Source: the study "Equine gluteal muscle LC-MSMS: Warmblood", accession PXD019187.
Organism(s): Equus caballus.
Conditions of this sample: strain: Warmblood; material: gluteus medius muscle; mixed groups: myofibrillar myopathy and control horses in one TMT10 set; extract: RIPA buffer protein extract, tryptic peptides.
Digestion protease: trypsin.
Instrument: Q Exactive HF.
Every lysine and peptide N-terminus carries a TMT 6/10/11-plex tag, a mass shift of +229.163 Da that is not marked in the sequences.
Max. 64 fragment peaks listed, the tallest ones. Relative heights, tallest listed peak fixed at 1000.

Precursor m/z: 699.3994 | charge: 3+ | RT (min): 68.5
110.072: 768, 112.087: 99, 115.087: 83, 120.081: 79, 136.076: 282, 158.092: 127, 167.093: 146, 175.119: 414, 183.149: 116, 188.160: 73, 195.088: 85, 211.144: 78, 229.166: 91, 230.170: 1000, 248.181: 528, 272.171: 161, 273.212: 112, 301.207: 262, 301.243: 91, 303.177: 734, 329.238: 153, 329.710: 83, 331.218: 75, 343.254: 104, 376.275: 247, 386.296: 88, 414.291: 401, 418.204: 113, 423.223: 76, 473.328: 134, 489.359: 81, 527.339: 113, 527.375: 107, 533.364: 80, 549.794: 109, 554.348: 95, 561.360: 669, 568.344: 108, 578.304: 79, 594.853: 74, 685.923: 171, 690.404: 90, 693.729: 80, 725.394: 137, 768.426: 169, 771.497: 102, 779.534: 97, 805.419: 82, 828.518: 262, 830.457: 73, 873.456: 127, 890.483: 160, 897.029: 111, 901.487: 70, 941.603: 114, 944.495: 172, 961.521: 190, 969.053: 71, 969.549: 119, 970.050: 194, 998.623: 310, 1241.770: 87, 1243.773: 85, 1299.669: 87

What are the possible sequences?
ALFPLGLGHAAEYVRPR, 0.99

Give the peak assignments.
110.072: H immonium, 112.087: R-NH3 immonium, 120.081: F immonium, 136.076: Y immonium, 158.092: y1-NH3, 167.093: internal GH-CO, 175.119: y1, 183.149: internal PL-CO, 195.088: internal GH, 211.144: internal PL, 230.170: whole tag, 272.171: y2, 273.212: a1, 301.207: b1, 386.296: a2, 414.291: b2, 527.339: y4, 533.364: a3, 549.794: y9^2+, 561.360: b3, 568.344: b9^2+, 578.304: y10^2+, 594.853: b10-H2O^2+, 690.404: y5, 693.729: parent-NH3^3+, 768.426: y14^2+, 771.497: b5, 828.518: b6, 873.456: y7-NH3, 890.483: y7, 941.603: b7, 944.495: y8-NH3, 961.521: y8, 998.623: b8

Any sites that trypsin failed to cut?
Zero missed sites.

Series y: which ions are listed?
y1, y2, y4, y5, y7, y8, y9, y10 and y14.

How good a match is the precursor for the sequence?
From the calculated m/z, 699.4037, an error of -6.2 ppm follows.